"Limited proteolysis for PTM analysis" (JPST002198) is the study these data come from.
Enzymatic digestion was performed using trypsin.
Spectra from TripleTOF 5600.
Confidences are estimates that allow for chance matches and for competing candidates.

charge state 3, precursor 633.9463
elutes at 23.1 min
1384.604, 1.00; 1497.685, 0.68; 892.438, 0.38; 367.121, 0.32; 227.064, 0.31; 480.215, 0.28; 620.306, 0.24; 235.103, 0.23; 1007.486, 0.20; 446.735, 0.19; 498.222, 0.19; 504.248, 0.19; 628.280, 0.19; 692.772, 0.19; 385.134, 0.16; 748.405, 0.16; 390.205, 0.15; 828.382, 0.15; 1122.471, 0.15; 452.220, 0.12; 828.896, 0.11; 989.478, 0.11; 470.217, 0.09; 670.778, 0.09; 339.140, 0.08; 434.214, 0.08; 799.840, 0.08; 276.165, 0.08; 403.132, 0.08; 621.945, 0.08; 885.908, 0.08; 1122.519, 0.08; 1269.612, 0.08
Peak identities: [(276.165, "y(2)"), (390.205, "y(3)"), (620.306, "y(5)"), (748.405, "y(6)"), (892.438, "y(8)"), (446.735, "y(8)(2+)"), (1007.486, "y(9)"), (504.248, "y(9)(2+)"), (1122.519, "y(10)"), (1384.604, "y(12)"), (1497.685, "y(13)"), (828.382, "y(15)(2+)"), (885.908, "y(16)(2+)"), (989.478, "y(9)-18"), (227.064, "b(2)-18"), (385.134, "b(4)-18"), (498.222, "b(5)-18"), (628.280, "parent-17(3+)")]
Likeliest peptide: EDGTIDFDDGSKTENTR
P(correct): 99%
Mods: none
Chemical formula: C76H118N22O35
Error: +2.1 ppm
Explained intensity: 69%
Bonds covered: 11 of 16
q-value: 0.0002
From protein: Phosphoenolpyruvate carboxykinase (ATP) (pckA, Q8X733)
Location: 317-333
Residues the ladder does not order: G3-T4, D6-F7, G10-S11, T13-E14, T16-R17